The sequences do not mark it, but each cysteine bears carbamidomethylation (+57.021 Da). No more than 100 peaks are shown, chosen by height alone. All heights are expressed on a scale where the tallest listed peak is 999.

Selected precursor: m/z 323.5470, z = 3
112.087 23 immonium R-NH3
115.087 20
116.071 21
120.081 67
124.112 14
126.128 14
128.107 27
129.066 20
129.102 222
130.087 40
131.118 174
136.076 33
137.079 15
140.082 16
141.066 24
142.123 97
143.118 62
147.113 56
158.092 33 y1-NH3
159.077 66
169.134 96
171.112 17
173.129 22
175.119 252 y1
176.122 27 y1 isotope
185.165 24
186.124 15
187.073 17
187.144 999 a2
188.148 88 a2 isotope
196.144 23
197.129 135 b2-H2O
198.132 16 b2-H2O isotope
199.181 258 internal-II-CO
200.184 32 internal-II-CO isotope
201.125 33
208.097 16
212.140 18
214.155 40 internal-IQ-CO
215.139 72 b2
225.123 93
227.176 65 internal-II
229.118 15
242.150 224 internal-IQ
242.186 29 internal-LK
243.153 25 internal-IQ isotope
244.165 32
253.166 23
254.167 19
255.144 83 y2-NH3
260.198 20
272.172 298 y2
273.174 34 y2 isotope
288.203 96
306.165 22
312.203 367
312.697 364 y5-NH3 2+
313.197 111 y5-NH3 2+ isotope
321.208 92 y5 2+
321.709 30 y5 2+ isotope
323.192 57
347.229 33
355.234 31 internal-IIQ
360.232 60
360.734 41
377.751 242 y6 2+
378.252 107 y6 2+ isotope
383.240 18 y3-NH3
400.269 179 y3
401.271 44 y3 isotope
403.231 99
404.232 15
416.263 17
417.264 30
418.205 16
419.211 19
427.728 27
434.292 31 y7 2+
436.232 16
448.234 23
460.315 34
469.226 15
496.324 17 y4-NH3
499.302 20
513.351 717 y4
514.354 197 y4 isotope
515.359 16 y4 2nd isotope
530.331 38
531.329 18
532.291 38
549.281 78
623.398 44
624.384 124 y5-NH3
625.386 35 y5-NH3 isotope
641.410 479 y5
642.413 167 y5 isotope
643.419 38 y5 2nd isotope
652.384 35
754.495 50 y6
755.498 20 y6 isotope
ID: TIIQLKPR (prob. 0.99)
Modified residues: none; Calculated mass: 967.6179 Da; Intensity explained: 68%; Bond coverage: 7 of 7; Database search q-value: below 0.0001; Protein match: Dystonin (DST, Q03001); Taxon: Homo sapiens; Neutral mass: 967.619 Da; Residues whose order the peaks leave open: none

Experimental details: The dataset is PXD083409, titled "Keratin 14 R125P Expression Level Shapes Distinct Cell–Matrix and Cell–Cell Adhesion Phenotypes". Organism: Homo sapiens. Sample conditions: material: integrin adhesion complexes from keratinocytes; time: 72 h culture; extract: DTBP-crosslinked integrin adhesion complex isolation, in-gel trypsin digestion. The protease used was trypsin. Instrument: Q Exactive HF.